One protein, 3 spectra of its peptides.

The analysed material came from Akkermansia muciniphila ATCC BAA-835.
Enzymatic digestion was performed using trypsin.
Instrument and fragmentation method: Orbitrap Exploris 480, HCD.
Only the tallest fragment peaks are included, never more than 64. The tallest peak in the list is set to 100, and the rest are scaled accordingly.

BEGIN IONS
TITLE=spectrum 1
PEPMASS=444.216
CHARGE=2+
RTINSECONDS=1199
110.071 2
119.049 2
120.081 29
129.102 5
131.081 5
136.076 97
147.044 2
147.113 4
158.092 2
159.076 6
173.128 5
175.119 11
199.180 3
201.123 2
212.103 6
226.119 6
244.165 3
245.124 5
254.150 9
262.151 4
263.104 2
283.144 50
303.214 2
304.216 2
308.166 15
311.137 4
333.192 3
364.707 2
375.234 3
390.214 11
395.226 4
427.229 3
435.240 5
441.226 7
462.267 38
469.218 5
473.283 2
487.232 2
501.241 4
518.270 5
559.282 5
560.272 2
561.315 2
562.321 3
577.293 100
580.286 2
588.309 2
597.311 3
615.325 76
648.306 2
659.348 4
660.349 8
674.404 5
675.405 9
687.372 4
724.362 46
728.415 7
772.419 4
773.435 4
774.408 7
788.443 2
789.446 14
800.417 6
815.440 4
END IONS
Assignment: YFDSLSR
Estimated probability: 0.99
Matched peaks: 577.293 (y5); 136.076 (Imm-Y); 283.144 (a2); 724.362 (y6); 462.267 (y4); 120.081 (Imm-F); 175.119 (y1); 245.124 (y2-17); 559.282 (y5-18); 173.128 (SL-28 internal); 311.137 (b2); 262.151 (y2); 375.234 (y3); 158.092 (y1-17); 263.104 (FD internal); 560.272 (y5-17); 201.123 (SL internal)
Further peaks fit a co-eluting peptide: ASIPQGWK/2 at m/z 443.74, with 147.113 (y1); 159.076 (b2); 333.192 (y2); 390.214 (y3); 518.270 (y4); 615.325 (y5); 815.440 (y7)

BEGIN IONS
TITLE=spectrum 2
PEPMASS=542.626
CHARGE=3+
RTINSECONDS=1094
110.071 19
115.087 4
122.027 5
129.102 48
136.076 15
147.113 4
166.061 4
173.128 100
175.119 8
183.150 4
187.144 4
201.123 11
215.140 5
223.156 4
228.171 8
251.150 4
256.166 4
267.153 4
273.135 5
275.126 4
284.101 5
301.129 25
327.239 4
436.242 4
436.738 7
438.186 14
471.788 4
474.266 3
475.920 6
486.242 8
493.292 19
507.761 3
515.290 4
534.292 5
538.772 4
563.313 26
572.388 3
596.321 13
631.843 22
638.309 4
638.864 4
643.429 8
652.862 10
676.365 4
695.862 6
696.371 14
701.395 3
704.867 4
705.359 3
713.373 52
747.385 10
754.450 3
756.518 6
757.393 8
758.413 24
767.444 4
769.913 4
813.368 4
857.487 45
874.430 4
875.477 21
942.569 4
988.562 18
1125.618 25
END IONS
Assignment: SIYHHIKNRLELC
Estimated probability: 0.99
Matched peaks: 173.128 (a2); 713.373 (y11^2+); 563.313 (y9^2+); 1125.618 (y9); 301.129 (YH internal); 631.843 (y10^2+); 875.477 (y7); 110.071 (Imm-H); 988.562 (y8); 136.076 (Imm-Y); 438.186 (YHH internal); 201.123 (b2); 747.385 (y6); 475.920 (y11^3+); 122.027 (y1); 273.135 (YH-28 internal); 704.867 (y11-17^2+); 275.126 (HH internal); 251.150 (HI internal); 638.309 (b5); 769.913 (y12^2+); 223.156 (HI-28 internal)

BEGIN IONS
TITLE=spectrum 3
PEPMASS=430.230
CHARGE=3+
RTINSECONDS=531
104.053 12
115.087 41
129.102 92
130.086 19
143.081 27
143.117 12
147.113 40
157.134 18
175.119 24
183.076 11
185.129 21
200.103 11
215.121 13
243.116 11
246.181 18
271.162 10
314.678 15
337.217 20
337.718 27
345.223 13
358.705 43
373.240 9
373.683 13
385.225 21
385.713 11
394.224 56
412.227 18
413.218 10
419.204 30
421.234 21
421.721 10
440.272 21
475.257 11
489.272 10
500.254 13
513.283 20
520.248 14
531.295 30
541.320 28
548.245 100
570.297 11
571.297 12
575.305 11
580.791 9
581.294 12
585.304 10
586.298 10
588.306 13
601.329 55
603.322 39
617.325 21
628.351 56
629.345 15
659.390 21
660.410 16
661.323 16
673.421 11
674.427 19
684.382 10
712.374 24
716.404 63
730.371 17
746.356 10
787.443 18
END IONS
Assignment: RFDEISTHRK
Estimated probability: 0.99
Matched peaks: 548.245 (b4); 129.102 (y1-18); 628.351 (y5); 147.113 (y1); 419.204 (b3); 541.320 (y4); 440.272 (y3); 130.086 (y1-17); 661.323 (b5); 314.678 (y5^2+); 520.248 (a4); 271.162 (y4^2+)

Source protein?
Rad50/SbcC-type AAA domain-containing protein (Amuc_0328, B2UMW2).

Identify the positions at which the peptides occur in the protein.
YFDSLSR (231-237), RFDEISTHRK (396-405), SIYHHIKNRLELC (659-671).

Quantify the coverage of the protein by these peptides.
30 of 671 residues; coverage 4%.